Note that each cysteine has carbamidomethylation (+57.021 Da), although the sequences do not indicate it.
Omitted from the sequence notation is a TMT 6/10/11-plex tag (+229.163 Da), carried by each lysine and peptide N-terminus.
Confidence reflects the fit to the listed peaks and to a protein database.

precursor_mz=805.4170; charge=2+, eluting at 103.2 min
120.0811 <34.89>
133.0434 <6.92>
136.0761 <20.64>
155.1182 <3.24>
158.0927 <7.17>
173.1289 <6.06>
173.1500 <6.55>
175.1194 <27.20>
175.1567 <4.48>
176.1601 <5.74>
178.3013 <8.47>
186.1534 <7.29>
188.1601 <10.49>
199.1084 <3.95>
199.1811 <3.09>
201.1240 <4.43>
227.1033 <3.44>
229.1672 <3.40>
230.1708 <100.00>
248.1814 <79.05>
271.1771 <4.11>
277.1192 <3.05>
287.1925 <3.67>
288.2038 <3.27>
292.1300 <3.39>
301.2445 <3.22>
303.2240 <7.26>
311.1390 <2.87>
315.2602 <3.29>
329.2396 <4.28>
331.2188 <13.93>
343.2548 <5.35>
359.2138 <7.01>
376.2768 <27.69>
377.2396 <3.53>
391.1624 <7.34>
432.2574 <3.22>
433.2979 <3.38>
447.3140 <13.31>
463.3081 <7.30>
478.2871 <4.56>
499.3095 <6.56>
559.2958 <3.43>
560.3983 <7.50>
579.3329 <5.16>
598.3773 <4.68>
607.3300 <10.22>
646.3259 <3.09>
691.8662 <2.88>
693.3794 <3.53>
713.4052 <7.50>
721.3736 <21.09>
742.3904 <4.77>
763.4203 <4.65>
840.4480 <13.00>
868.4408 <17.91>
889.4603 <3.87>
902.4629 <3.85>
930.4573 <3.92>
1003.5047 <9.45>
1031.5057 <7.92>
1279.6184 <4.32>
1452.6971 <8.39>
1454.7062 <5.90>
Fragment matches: imm F (120.0811), imm Y (136.0761), y1-NH3 (158.0927), y1 (175.1194), whole tag (230.1708), y2-NH3 (271.1771), y2 (288.2038), internal-FGS (292.1300), a1 (303.2240), b1 (331.2188), internal-FEN (391.1624), y4 (432.2574), b2 (478.2871), b3 (607.3300), a4 (693.3794), b4 (721.3736), y6 (742.3904), a5 (840.4480), b5 (868.4408), y7 (889.4603), y8 (1003.5047), b6 (1031.5057), y10 (1279.6184)
Best match: TFENFYFGSLR
Match confidence: 0.99
Other candidates: n/a
PTMs: only the fixed ones; Molecular formula: C74[13C]4H109N16[15N]O20; Calculated mass: 1608.8139 Da; Bonds covered: 9 of 10; Taxon: Mus musculus; Precursor neutral mass: 1608.819 Da

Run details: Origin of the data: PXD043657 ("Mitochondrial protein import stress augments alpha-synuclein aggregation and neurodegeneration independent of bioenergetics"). The sample originates from Mus musculus. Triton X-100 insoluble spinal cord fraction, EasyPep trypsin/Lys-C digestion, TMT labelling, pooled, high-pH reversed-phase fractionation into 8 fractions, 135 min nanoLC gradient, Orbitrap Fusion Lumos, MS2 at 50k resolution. Conditions of this sample: material: spinal cord, Triton X-100 insoluble fraction; extract: 0.5% Triton X-100 insoluble fraction. The digesting enzyme was trypsin. Tandem mass spectra were obtained on Orbitrap Fusion Lumos.